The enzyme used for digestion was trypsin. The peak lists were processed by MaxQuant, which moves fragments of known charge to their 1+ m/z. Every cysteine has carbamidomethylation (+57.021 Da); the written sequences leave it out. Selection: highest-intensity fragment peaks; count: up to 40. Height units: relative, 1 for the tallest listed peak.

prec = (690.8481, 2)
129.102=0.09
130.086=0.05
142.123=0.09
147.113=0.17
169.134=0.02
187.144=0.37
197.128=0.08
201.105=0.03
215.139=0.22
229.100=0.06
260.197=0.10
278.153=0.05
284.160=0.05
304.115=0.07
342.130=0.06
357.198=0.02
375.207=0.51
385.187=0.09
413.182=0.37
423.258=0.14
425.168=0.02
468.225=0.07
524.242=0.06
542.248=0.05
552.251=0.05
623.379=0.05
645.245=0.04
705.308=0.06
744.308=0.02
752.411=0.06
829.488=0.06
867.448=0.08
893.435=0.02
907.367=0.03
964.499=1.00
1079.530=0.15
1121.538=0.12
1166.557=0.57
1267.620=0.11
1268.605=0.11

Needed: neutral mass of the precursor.
1379.682 Da, calculated as (m/z − 1.00728) × 2.

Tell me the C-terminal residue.
Lysine [K].

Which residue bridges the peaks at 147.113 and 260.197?
The gap comes to 113.084. The residue that fits is leucine or isoleucine (L/I), residue mass 113.084.

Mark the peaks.
147.113 [y1 +K], 260.197 [y2 +L], 423.258 [y3 +Y], 623.379 [y5 +TV], 752.411 [y6 +E], 867.448 [y7 +D], 964.499 [y8 +P], 1079.530 [y9 +D], 1166.557 [y10 +S], 1267.620 [y11 +T], 215.139 [b2 +IT], 129.102 [y1-H2O], 130.086 [y1-NH3], 197.128 [b2-H2O], 284.160 [b3-H2O], 187.144 [a2], 304.115 [int TSD], 342.130 [int PDE], 542.248 [int PDETV], 705.308 [int PDETVY]

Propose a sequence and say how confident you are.
ITSDPDETVYLK
Confidence in the match: 99%

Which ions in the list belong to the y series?
y1, y2, y3, y5, y6, y7, y8, y9, y10 and y11.

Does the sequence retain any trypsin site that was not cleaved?
Missed cleavages: none.

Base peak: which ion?
m/z 964.499 corresponds to y8, i.e. the last 8 residues (PDETVYLK), charge 1+.

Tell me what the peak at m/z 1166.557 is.
m/z: 1166.557 | Ion: y10 | Description: the last 10 residues (SDPDETVYLK), charge 1+